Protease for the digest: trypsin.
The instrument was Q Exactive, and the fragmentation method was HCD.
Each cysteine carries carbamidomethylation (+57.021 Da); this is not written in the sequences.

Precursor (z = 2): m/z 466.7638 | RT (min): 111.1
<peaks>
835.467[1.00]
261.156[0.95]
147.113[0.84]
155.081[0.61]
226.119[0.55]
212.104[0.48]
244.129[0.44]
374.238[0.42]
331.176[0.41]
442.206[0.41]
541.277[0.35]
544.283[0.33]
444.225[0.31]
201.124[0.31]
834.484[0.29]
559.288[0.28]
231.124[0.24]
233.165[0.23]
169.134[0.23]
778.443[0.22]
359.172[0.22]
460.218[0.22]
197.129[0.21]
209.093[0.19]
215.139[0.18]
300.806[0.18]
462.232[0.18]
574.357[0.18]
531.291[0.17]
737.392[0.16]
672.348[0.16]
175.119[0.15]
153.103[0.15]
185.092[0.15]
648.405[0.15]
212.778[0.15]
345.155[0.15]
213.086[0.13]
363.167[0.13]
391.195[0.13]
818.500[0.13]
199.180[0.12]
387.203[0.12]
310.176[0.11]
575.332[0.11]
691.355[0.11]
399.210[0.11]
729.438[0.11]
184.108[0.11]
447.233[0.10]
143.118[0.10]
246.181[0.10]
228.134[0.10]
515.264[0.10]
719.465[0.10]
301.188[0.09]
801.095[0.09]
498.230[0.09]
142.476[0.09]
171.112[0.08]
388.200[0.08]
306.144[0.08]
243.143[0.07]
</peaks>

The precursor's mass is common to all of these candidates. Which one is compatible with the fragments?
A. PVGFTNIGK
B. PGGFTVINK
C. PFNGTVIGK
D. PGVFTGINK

PGGFTVINK, labeled B.

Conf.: almost certain, 99%
Peak identities: 147.113 y1 | 261.156 y2 | 374.238 y3 | 574.357 y5 | 778.443 y7 | 835.467 y8 | 155.081 b2 | 212.104 b3 | 359.172 b4 | 460.218 b5 | 559.288 b6 | 243.143 y2-H2O | 244.129 y2-NH3 | 442.206 b5-H2O | 541.277 b6-H2O | 184.108 a3 | 331.176 a4 | 531.291 a6 | 201.124 int. TV | 228.134 int. IN | 306.144 int. GFT | 363.167 int. GGFT